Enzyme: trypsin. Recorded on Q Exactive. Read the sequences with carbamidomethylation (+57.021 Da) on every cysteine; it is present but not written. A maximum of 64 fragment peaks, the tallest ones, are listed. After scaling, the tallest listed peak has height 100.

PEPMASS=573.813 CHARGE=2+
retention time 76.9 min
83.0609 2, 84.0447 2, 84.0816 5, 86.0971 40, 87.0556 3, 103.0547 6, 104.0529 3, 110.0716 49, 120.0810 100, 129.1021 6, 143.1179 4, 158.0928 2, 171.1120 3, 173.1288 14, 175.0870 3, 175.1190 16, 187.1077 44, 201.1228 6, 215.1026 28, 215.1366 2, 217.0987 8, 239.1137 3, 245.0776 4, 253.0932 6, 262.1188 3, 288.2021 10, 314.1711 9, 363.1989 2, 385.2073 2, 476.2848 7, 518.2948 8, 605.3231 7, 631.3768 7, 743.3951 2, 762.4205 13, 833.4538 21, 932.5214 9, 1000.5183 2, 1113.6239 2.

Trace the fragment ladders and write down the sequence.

The neutral mass of the precursor (m/z 573.813, 2+) is 1145.611 Da.

The y ions, taken from the C-terminus, build up from water plus a proton (19.018):
y1 175.1190: +156.1012 = R
y2 288.2021: +113.0831 = L/I
y4 518.2948: +230.0927 = a gap that may be E + T, or M + V (this step gives no order)
y5 631.3768: +113.0820 = L/I
y6 762.4205: +131.0437 = M
y7 833.4538: +71.0333 = A
y8 932.5214: +99.0676 = V
From the final y ion to the full peptide (MH+): 214.10 = a gap that may be D + V (this step gives no order)

b-ion ladder, read starting at the N-terminus, from a single proton (1.007):
b2 215.1026: +214.0953 = a gap that may be D + V (this step gives no order)
b3 314.1711: +99.0685 = V
b4 385.2073: +71.0362 = A

These singly charged ions give only part of the sequence: <gap 214.0953>VAML<gap 230.0927>LR. L stands for leucine or isoleucine, which have the same mass.

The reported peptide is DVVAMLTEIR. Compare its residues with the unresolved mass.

- DV: calculated 214.095, observed 214.0953
- TE: calculated 230.090, observed 230.0927
The peptide's calculated mass is 1145.611 Da.

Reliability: almost certain
Explained peaks: 175.1190 y1 | 288.2021 y2 | 518.2948 y4 | 631.3768 y5 | 762.4205 y6 | 833.4538 y7 | 932.5214 y8 | 215.1026 b2 | 314.1711 b3 | 385.2073 b4 | 158.0928 y1-NH3 | 187.1077 a2 | 143.1179 internal VA-CO | 171.1120 internal VA | 84.0447 imm(E-H2O) | 86.0971 imm(L/I) | 104.0529 imm(M)